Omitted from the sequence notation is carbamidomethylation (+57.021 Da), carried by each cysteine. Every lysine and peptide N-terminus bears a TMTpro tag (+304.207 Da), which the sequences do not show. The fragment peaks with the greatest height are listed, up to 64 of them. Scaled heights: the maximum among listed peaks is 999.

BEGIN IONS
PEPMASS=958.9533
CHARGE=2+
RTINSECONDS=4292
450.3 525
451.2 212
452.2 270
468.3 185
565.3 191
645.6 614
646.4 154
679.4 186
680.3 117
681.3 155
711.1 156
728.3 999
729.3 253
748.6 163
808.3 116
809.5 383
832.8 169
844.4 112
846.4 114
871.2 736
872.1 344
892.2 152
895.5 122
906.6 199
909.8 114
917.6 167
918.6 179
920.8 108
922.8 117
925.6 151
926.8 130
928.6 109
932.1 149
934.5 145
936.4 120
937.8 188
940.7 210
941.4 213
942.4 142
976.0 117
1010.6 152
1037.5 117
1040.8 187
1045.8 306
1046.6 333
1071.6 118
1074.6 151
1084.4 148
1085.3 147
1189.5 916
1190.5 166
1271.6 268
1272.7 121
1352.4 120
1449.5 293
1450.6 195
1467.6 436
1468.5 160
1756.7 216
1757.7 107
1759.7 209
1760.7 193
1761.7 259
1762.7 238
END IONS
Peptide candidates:
1) YGSSFDLDYDFQR, confident, 99%
Modifications: only the fixed ones
Elemental formula: C81[13C]7H122N18[15N]2O28
Precursor mass error: +0.4 ppm
Cleavages seen: 6 of 12
Measured neutral mass: 1915.892 Da
Order taken from the database: G2-F5, D6-L7, F11-R13
Peak labels:
- 450.3: y3
- 451.2: y3 M+1
- 468.3: b1
- 565.3: y4
- 681.3: b4-H2O
- 728.3: y5
- 729.3: y5 M+1
- 846.4: b5
- 1071.6: y8
- 1074.6: b7
- 1189.5: b8
- 1190.5: b8 M+1
- 1449.5: y12
- 1450.6: y12 M+1
- 1467.6: b10
- 1468.5: b10 M+1

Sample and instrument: The sample was prepared from Homo sapiens. Sample details: material: retina (macular punch inferior to fovea); mixed in multiplex: post-mortem interval 12 h and 18 h, 7 donors; fraction: high pH fraction 22% acetonitrile. The protease used was trypsin. Measured on Orbitrap Eclipse (CID). Fragment m/z values are accurate only to about 0.5.